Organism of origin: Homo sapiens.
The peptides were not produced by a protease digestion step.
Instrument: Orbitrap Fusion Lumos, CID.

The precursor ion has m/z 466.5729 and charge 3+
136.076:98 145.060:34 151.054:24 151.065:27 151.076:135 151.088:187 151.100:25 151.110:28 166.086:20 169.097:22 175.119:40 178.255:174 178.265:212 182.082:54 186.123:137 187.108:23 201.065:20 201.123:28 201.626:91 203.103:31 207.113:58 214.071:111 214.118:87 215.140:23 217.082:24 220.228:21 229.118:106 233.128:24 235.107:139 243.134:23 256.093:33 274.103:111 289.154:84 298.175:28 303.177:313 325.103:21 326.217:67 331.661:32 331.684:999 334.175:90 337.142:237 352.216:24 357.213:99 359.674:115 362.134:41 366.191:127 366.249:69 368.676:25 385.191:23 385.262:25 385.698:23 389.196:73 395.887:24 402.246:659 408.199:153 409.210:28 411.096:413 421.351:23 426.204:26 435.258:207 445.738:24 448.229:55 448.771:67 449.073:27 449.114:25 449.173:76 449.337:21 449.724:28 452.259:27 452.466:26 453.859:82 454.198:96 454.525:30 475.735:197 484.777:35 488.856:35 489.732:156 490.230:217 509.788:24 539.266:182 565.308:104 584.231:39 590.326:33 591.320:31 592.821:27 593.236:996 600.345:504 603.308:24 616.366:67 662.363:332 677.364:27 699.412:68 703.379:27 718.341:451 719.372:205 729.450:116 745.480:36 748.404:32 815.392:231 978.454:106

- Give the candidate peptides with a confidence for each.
  1) ESYKLDPYVQR - high

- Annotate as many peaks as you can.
  136.076 is Imm-Y | 175.119 is y1 | 201.123 is int. LD-CO | 201.626 is y3^2+ | 217.082 is b2 | 229.118 is int. LD | 303.177 is y2 | 331.684 is y5^2+ | 357.213 is int. KLD | 359.674 is b6-H2O^2+ | 362.134 is b3-H2O | 368.676 is b6^2+ | 389.196 is y6^2+ | 402.246 is y3 | 408.199 is b7-H2O^2+ | 445.738 is y7^2+ | 489.732 is b8-H2O^2+ | 490.230 is b4-H2O | 509.788 is y8^2+ | 539.266 is b9-H2O^2+ | 565.308 is y4 | 591.320 is y9^2+ | 603.308 is b5-H2O | 662.363 is y5 | 718.341 is b6-H2O | 815.392 is b7-H2O | 978.454 is b8-H2O